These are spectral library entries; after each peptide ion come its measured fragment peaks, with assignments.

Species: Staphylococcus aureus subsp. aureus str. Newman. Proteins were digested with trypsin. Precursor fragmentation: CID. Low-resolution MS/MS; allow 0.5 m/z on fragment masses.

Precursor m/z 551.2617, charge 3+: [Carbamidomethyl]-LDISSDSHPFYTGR
(198.12 : 2)
(232.12 : 3) <y2>
(258.18 : 4) <a2>
(286.10 : 20) <b2>
(351.72 : 2)
(370.78 : 3)
(378.38 : 2)
(387.28 : 10)
(388.30 : 2)
(399.22 : 5) <b3>
(402.30 : 5)
(403.24 : 1)
(425.22 : 2)
(425.99 : 2)
(439.39 : 5) <y7^2>
(456.63 : 2)
(460.64 : 3)
(465.75 : 2)
(474.90 : 7)
(482.67 : 7)
(483.27 : 3)
(486.08 : 2)
(514.21 : 2)
(516.92 : 2)
(528.93 : 2)
(530.40 : 5)
(533.48 : 3)
(536.40 : 5)
(538.72 : 2)
(539.46 : 4)
(540.48 : 4) <y9^2>
(542.32 : 2)
(583.91 : 14) <y10^2>
(618.51 : 3)
(624.96 : 3)
(625.84 : 2)
(627.43 : 69) <y11^2>
(644.68 : 2)
(653.15 : 1)
(674.84 : 2)
(675.72 : 2)
(683.98 : 100) <y12^2>
(685.26 : 2)
(688.34 : 3) <b6>
(701.08 : 2)
(702.35 : 11)
(703.40 : 5)
(704.35 : 3)
(710.08 : 4)
(725.44 : 2)
(732.65 : 4)
(734.39 : 6)
(739.58 : 1)
(740.49 : 11) <y6>
(741.55 : 37) <y13^2>
(747.57 : 2)
(764.49 : 6)
(765.61 : 3)
(773.44 : 6)
(774.49 : 4)
(869.53 : 2)
(877.51 : 6) <y7>
(878.51 : 5)
(949.62 : 2)
Posterior probability: 0.85